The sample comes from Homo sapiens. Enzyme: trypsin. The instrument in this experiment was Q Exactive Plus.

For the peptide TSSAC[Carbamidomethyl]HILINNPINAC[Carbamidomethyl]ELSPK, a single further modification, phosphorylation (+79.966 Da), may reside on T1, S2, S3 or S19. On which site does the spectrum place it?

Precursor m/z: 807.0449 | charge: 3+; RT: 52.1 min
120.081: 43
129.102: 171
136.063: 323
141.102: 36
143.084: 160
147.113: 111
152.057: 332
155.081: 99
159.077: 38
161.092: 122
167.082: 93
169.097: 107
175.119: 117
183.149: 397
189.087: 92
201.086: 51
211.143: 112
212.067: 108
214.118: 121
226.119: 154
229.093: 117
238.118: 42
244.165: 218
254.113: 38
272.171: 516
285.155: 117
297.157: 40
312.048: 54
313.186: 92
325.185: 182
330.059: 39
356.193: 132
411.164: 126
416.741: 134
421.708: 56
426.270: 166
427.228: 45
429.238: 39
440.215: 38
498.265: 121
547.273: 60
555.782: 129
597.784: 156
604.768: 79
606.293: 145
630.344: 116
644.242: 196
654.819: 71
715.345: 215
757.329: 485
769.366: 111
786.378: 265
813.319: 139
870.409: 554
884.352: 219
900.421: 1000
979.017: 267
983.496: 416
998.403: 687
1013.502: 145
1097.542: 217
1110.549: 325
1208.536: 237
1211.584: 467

With the modification on S19 there is a fit to b7 at 757.329, b8 at 870.409 and y8 at 998.403; with it on S3 there is not. b7 at 757.329, b8 at 870.409 and y8 at 998.403: consistent with S19, not with S2. Agreement with b7 at 757.329, b8 at 870.409 and y8 at 998.403 is found for S19 but not for T1. The modification lies on S19, hence TSSAC[Carbamidomethyl]HILINNPINAC[Carbamidomethyl]ELS[Phospho]PK.

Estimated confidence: 99%
Ions assigned:
y1	147.11
y2	244.17
y3	411.16
y6	813.32
y7	884.35
y8	998.40
y10	1208.54
y10^2+	604.77
b2	189.09
b6	644.24
b7	757.33
b8	870.41
b9	983.50
b10	1097.54
b11	1211.58
b11^2+	606.29
b12^2+	654.82
y1-H2O	129.10
y3-H3PO4	313.19
y4-H3PO4	426.27
y4-NH3^2+	254.11
y6-H3PO4	715.35
y7-H3PO4	786.38
y8-H3PO4	900.42
y9-H3PO4	1013.50
y10-H3PO4	1110.55
y10-H3PO4^2+	555.78
b11-NH3^2+	597.78
a2	161.09
internal SA	159.08
internal PI-CO	183.15
internal PI	211.14
internal NN	229.09
internal NPI	325.19